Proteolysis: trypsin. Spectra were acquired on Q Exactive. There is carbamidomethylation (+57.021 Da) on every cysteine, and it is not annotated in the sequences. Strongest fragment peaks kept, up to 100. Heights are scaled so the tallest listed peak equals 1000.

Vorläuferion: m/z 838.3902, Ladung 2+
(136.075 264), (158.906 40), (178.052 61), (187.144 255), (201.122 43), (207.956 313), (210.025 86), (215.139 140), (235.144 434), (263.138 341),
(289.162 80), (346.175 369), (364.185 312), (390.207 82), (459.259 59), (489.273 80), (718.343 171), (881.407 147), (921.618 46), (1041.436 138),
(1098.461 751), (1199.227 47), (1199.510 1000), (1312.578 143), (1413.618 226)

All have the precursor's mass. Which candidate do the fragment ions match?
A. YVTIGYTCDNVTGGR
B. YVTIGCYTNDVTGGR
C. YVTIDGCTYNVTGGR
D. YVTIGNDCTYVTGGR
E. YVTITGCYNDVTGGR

Choice E (YVTITGCYNDVTGGR). Matched b and y ion counts: 9 for A, 9 for B, 8 for C, 8 for D and 12 for E.

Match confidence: 99%
Annotation: immonium Y at 136.075, int(TI-CO) at 187.144, int(VT) at 201.122, int(TI) at 215.139, a2+ at 235.144, b2+ at 263.138, y3+ at 289.162, b3-H2O+ at 346.175, b3+ at 364.185, y4+ at 390.207, b4-H2O+ at 459.259, y5+ at 489.273, y7+ at 718.343, y8+ at 881.407, y9+ at 1041.436, y10+ at 1098.461, y11+ at 1199.510, y12+ at 1312.578, y13+ at 1413.618